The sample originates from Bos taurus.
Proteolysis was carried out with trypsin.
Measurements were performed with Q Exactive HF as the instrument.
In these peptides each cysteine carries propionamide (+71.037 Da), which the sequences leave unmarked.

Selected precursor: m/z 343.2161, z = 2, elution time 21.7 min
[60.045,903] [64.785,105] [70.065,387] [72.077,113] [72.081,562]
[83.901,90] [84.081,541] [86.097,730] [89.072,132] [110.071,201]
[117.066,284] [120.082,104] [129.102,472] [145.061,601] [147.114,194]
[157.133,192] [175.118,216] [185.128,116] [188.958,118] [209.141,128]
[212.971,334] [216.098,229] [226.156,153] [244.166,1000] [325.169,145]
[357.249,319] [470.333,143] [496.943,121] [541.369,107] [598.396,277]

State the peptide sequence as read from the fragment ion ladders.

The precursor m/z of 343.2161 at charge 2+ translates to a neutral mass of 684.418 Da.

y ladder from the C-terminus, baseline water + proton = 19.018:
y1 147.114: +128.096 = K
y2 244.166: +97.052 = P
y3 357.249: +113.083 = L/I
y4 470.333: +113.084 = L/I
y5 541.369: +71.036 = A
y6 598.396: +57.027 = G
From the last y ion to the whole peptide (MH+): 87.03 = S

b ions in order from the N-terminus, measured from a proton (1.007):
b2 145.061: +144.054 = tentatively G + S, order unknown
b3 216.098: +71.037 = A

So the match is SGAILPK, and its mass works out to 684.417 Da. The mass differences alone cannot distinguish L from I.

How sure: secure
Explained peaks:
- 60.05: a_1
- 70.07: immonium P
- 84.08: immonium K-NH3
- 86.10: immonium L/I
- 117.07: a_2
- 129.10: y_1-H2O
- 145.06: b_2
- 147.11: y_1
- 157.13: int AI-CO
- 185.13: int AI
- 216.10: b_3
- 226.16: y_2-H2O
- 244.17: y_2
- 357.25: y_3
- 470.33: y_4
- 541.37: y_5
- 598.40: y_6